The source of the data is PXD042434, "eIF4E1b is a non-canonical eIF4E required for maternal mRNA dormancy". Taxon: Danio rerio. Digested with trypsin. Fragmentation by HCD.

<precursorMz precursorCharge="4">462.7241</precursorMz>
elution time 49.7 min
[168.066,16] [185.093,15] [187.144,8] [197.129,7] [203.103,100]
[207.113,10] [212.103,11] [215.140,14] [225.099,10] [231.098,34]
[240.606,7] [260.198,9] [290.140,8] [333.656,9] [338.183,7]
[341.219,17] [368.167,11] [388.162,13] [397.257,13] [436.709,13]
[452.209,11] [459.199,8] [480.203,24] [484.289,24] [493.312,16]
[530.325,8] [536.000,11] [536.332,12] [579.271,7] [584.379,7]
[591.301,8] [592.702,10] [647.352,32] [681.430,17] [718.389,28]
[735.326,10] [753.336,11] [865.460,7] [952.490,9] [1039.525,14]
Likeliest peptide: TEPNMHVSSFAYSHIK - 95%
Molecular formula: C82H122N22O25S; Bond coverage: 9 of 15; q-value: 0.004; Protein match: Vitellogenin 5 precursor (vtg5, A0A8M1N6R0); Position in protein: 577-592; Species: Danio rerio; Measured neutral mass: 1846.867 Da; Order taken from the database: T1-E2, P3-V7, I15-K16
Fragment ions:
- a2, 203.103
- b2, 231.098
- y5, 647.352
- y6, 718.389
- y4, 484.289
- int PNMH, 480.203
- y9, 1039.525
- int YSH, 388.162
- y3, 397.257
- int PN, 212.103
- int SH, 225.099
- y2, 260.198
- y8, 952.490
- int AYSH, 459.199
- int SHI, 338.183
- int PNMHV, 579.271
- y7, 865.460